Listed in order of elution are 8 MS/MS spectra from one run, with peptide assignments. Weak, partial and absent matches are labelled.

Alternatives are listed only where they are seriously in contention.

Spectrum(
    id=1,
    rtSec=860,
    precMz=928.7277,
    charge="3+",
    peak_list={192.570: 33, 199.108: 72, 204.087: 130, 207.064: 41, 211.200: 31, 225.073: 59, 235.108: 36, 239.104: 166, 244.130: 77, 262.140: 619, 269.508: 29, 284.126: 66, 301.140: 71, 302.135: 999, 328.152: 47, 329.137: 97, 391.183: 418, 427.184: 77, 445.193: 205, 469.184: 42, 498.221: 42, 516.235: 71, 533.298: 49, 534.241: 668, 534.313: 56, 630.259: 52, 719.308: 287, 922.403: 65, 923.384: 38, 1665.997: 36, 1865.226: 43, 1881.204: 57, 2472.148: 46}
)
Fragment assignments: no ion series assigned
Possible sequences: unknown

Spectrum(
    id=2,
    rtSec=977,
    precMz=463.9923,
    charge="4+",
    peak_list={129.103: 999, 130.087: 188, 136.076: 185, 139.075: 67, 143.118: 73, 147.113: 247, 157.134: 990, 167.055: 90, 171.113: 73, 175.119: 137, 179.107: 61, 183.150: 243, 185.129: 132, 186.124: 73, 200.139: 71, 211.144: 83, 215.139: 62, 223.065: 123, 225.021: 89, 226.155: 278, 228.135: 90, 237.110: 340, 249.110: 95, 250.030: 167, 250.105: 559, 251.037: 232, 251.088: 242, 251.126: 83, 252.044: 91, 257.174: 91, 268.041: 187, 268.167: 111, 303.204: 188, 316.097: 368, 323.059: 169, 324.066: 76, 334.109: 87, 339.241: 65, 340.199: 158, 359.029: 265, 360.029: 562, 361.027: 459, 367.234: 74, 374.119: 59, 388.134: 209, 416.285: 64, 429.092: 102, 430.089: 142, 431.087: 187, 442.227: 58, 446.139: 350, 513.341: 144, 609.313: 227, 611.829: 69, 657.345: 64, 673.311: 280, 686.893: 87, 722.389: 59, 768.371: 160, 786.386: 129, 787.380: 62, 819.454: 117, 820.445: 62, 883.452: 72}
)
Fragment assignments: 147.113 y1 +K; 673.311 y6; 786.386 y7 +L; 883.452 y8 +P; 442.227 y8^2; 611.829 y11^2 +PKN; 185.129 b2 +AI; 129.103 y1-18; 130.087 y1-17; 200.139 y2-18; 609.313 y6-64; 819.454 y8-64; 157.134 a2
Possible sequences:
#1 AIEGM(+15.99)LPKNPLGNHM(+15.99)AK | 90%
Molecular formula: C79H133N23O24S2
Calculated monoisotopic mass: 1851.9335 Da
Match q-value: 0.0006
Order not shown by the fragments: A1-I2, E3-L6, P7-N9, G12-A16

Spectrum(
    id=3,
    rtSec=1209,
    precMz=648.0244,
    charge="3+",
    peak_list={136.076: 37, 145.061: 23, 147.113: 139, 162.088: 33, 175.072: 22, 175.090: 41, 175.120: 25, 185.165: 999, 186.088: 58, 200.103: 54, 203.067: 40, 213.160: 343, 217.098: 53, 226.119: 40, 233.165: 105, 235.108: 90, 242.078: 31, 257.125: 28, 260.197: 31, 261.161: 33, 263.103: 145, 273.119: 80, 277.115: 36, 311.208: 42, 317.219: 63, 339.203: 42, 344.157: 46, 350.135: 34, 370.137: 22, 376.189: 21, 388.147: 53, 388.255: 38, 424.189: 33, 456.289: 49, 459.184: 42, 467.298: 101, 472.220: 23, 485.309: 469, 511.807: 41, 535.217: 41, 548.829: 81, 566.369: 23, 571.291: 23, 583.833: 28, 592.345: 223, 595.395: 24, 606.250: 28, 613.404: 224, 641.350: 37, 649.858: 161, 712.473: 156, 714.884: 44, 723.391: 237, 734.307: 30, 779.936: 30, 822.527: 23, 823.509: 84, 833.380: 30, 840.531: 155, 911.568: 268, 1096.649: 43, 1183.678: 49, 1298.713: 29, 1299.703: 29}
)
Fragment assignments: no ion series assigned
Possible sequences: no peptide assigned

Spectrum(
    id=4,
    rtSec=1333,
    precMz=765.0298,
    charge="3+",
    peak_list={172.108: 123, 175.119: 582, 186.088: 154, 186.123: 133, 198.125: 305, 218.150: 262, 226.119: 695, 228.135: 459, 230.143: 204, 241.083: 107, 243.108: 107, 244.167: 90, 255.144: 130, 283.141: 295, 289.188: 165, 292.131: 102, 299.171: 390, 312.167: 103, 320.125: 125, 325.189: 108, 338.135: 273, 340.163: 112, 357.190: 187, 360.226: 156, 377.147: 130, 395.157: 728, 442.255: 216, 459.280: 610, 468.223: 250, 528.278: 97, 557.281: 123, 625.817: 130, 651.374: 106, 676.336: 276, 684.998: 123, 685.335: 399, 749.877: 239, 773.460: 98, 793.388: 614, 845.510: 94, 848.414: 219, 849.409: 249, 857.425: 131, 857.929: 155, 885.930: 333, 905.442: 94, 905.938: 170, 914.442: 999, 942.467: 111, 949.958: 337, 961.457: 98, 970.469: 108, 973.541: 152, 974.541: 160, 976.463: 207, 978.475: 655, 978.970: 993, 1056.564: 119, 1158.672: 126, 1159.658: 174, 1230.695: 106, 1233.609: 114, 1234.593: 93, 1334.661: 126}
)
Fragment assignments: no ion series assigned
Possible sequences: no reliable match

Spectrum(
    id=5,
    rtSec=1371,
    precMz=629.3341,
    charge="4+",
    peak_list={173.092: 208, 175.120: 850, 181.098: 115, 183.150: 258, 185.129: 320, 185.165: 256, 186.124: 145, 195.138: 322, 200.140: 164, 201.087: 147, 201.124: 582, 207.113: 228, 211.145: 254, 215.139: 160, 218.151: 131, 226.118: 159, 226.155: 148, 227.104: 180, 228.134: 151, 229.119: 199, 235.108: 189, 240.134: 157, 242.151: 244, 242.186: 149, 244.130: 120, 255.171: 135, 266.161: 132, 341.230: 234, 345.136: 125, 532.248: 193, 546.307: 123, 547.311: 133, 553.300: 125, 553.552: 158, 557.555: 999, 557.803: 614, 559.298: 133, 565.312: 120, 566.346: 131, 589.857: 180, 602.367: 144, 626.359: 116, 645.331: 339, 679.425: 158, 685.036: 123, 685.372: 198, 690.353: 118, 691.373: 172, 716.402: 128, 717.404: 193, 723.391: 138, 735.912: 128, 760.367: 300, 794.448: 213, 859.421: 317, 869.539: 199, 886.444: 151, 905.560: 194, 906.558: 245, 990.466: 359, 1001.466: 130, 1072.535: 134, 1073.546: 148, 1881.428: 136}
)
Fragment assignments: no ion series assigned
Possible sequences: none found

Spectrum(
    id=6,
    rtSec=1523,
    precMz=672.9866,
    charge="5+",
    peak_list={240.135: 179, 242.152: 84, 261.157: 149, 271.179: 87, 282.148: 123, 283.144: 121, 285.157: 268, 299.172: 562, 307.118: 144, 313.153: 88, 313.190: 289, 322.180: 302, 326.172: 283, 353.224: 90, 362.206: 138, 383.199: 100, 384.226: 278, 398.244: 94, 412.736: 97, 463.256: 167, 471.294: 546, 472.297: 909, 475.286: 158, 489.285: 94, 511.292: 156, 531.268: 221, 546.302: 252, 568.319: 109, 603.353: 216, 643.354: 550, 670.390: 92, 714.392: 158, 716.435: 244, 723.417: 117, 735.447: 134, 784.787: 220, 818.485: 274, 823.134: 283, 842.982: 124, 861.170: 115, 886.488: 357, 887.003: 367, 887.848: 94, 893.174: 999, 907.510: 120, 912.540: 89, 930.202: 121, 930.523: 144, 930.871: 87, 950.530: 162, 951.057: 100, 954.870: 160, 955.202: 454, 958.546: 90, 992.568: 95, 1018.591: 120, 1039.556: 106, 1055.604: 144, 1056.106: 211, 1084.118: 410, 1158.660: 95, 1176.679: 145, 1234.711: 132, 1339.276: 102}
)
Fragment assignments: no ion series assigned
Possible sequences: no reliable match

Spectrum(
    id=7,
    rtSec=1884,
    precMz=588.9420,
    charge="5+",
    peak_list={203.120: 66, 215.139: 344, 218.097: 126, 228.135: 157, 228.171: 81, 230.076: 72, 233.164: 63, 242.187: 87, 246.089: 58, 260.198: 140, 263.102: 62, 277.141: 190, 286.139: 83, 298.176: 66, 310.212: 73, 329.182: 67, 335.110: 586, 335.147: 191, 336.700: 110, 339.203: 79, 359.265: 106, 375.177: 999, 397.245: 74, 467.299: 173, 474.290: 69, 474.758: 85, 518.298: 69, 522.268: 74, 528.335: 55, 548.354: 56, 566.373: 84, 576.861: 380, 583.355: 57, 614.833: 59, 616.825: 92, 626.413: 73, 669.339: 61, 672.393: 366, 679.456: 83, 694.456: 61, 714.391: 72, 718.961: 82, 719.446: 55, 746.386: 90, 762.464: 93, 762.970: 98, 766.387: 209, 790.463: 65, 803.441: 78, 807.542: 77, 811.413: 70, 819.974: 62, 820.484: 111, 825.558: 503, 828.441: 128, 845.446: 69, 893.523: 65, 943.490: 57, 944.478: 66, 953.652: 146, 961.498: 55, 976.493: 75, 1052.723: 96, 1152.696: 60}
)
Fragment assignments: 260.198 y2 +LK; 359.265 y3 +V; 825.558 y8; 953.652 y9 +K; 1052.723 y10 +V; 626.413 y12^2 +AQ; 718.961 y14^2 +GQ; 762.464 y15^2 +S; 819.974 y16^2 +D; 893.523 y17^2 +F; 215.139 b2 +LT; 845.446 b15^2; 242.187 y2-18; 310.212 b3-18; 329.182 int TIN; 339.203 int PAGL; 467.299 int PAGLK; 762.970 y15^2 isotope
Possible sequences:
#1 LTINMVDRVLFDSGQAQVKPAGLKVLK | 90%
Molecular formula: C132H226N36O37S
Calculated monoisotopic mass: 2939.6630 Da
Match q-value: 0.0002
Order not shown by the fragments: L1-T2, I3-L10, G14-Q15, A16-Q17, P20-K24, L26-K27

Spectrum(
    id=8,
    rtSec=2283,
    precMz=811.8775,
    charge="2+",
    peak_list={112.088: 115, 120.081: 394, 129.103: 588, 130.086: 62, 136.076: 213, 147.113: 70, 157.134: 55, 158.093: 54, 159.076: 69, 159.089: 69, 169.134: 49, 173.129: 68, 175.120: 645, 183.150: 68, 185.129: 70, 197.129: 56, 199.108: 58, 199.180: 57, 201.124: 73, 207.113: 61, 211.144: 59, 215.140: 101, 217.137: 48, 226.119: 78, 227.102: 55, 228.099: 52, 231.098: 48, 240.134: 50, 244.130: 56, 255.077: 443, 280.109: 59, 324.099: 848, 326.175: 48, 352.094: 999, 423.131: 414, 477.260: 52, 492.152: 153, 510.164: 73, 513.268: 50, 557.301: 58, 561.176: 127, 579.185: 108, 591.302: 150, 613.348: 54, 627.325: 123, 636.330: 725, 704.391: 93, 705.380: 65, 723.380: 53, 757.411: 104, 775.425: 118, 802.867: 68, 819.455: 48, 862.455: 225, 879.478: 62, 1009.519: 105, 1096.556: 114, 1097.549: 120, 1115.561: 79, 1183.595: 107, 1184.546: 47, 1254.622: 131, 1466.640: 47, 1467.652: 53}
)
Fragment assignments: no ion series assigned
Possible sequences: no reliable match

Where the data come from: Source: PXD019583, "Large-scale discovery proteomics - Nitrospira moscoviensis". Sample from Nitrospira moscoviensis. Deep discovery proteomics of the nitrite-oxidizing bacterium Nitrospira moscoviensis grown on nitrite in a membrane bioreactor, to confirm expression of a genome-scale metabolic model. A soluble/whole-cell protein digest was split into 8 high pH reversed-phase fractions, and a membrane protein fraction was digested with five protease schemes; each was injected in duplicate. Experimental condition: strain: M-1; genome: NZ_CP011801.1; material: cells; medium: NOB mineral salts medium with nitrite; setting: membrane bioreactor, steady state; extract: membrane protein fraction (DDM solubilised). Proteins were cut into peptides with trypsin. What were the spectra measured on? Q Exactive.